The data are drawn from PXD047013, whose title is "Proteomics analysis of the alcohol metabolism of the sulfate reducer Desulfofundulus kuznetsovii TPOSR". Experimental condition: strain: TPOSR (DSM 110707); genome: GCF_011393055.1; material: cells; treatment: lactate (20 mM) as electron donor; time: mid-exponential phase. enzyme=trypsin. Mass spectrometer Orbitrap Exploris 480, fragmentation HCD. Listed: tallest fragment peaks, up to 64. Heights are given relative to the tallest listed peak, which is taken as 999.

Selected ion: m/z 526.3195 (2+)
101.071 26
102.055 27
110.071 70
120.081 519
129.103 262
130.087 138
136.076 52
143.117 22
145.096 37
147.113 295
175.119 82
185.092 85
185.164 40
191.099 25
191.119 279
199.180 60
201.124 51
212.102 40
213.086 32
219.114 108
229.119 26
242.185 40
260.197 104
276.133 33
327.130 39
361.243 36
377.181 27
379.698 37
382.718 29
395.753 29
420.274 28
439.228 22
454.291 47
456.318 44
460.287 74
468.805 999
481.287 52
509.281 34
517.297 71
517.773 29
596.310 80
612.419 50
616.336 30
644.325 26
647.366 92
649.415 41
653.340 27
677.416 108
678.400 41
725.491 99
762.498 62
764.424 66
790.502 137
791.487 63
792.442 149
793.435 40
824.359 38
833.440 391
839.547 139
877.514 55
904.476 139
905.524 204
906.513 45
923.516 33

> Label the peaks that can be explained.
  147.113 y1
  260.197 y2
  456.318 y4
  612.419 y5
  725.491 y6
  839.547 y7
  420.274 y7++
  468.805 y8++
  213.086 b2
  327.130 b3
  596.310 b5
  792.442 b7
  905.524 b8
  129.103 y1-H2O
  130.087 y1-NH3
  242.185 y2-H2O
  460.287 y8-NH3++
  185.092 a2
  212.102 int. PN
  481.287 int. PNLR

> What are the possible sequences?
DPNLRPVLK
Confidence in the match: 99%

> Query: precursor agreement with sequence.
Using the theoretical m/z of 526.3166, one obtains an error of +5.6 ppm.

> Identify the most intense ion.
m/z 468.805 represents y8++, namely the last 8 residues (PNLRPVLK), charge 2+.

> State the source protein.
Small ribosomal subunit protein uS9 (rpsI, A0A1M6GB14, Desulfofundulus thermosubterraneus), residues 91 to 99.